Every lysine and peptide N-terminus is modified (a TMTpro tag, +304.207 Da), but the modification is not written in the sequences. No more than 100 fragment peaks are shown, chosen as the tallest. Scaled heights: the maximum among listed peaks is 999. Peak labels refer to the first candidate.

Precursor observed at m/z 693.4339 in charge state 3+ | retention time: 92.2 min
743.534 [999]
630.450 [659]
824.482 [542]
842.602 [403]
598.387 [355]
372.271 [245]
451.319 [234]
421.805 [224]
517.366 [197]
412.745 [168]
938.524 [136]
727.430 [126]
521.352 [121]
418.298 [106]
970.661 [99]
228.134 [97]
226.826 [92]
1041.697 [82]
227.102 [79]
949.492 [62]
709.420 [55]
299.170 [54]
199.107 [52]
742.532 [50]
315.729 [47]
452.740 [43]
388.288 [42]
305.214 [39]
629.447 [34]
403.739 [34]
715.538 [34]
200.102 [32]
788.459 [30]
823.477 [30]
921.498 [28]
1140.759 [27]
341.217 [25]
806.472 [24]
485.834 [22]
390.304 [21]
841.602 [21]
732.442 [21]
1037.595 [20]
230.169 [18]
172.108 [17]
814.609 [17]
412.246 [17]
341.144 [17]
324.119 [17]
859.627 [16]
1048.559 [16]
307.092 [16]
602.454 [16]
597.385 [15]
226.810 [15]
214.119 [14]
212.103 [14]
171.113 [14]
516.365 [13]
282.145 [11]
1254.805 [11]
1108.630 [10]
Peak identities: b(4)+ 743.534 | b(3)+ 630.450 | y(4)+ 824.482 | b(5)+ 842.602 | y(2)+ 598.387 | y(1)+ 451.319 | b(2)+ 517.366 | y(4)++ 412.745 | y(5)+ 938.524 | y(3)+ 727.430 | b(1)+ 418.298 | b(6)+ 970.661 | VQ internal 228.134 | b(7)+ 1041.697 | PE internal 227.102 | y(3)-H2O+ 709.420 | VQA internal 299.170 | PE-CO internal 199.107 | intact tag 305.214 | y(4)-H2O++ 403.739 | a(4)+ 715.538 | QA internal 200.102 | y(5)-NH3+ 921.498 | b(8)+ 1140.759 | LVQ internal 341.217 | y(4)-H2O+ 806.472 | a(1)+ 390.304 | y(6)+ 1037.595 | QA-CO internal 172.108 | a(5)+ 814.609 | NPE internal 341.144 | a(3)+ 602.454 | VN internal 214.119 | NP internal 212.103 | AV internal 171.113 | b(9)+ 1254.805 | y(7)+ 1108.630
Candidate: LVLLVQAVNPEFK (confidence 99%)
Elemental formula: C86[13C]14H166N18[15N]4O24; Theoretical neutral mass: 2077.2796 Da; Cleavages seen: 12 of 12; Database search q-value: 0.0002; Observed mass: 2077.280 Da; Stretches of unproven order: none

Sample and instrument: Proteins were proteolysed with trypsin. MS instrument: Orbitrap Fusion Lumos.